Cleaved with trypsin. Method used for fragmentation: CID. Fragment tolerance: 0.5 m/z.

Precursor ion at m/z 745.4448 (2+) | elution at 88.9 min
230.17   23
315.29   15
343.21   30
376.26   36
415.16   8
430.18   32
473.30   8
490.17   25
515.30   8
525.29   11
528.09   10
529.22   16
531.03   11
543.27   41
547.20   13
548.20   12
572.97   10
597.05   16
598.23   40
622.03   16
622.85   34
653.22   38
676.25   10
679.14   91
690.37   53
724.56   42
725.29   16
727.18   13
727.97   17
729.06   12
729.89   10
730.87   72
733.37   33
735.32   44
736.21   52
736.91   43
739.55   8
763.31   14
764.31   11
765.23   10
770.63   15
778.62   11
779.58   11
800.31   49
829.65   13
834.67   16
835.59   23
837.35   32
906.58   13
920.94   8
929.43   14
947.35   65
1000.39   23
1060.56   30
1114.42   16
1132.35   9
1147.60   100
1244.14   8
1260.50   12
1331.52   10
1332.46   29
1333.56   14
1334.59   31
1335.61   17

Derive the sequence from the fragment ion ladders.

The 2+ precursor at m/z 745.4448 corresponds to a neutral mass of 1488.875 Da.

Stepping through the y ions from the C-terminus, beginning from water plus a proton (19.018):
y1 376.26: +357.24 = K(+229.16)
y2 490.17: +113.91 = N
y3 653.22: +163.05 = Y
y4 800.31: +147.09 = F
y5 947.35: +147.04 = F
y6 1060.56: +113.21 = L/I
y7 1147.60: +87.04 = S
Remainder from the last y ion to MH+: 342.28 = L/I with the terminal +229.16

b ions, from the N-terminus, starting at a proton (1.007):
b1 343.21: +342.20 = L/I with the terminal +229.16
b2 430.18: +86.97 = S
b3 543.27: +113.09 = L/I
b4 690.37: +147.10 = F
b5 837.35: +146.98 = F
b6 1000.39: +163.04 = Y
b7 1114.42: +114.03 = N
Subtract the last b ion from the whole peptide (MH+, less water): 357.45 = K(+229.16)

Spectrum assigned to [TMT6plex]-ISLFFYNK[TMT6plex] (calc. 1488.875 Da). The steps do not tell L from I, so the letters chosen there are not shown by the ladders.

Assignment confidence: 0.99
Fragment ions: 376.26 = y1, 490.17 = y2, 653.22 = y3, 800.31 = y4, 947.35 = y5, 1060.56 = y6, 531.03 = y6++, 1147.60 = y7, 343.21 = b1, 430.18 = b2, 543.27 = b3, 690.37 = b4, 837.35 = b5, 1000.39 = b6, 1114.42 = b7, 525.29 = b3-H2O, 315.29 = a1, 515.30 = a3, 736.21 = p-H2O++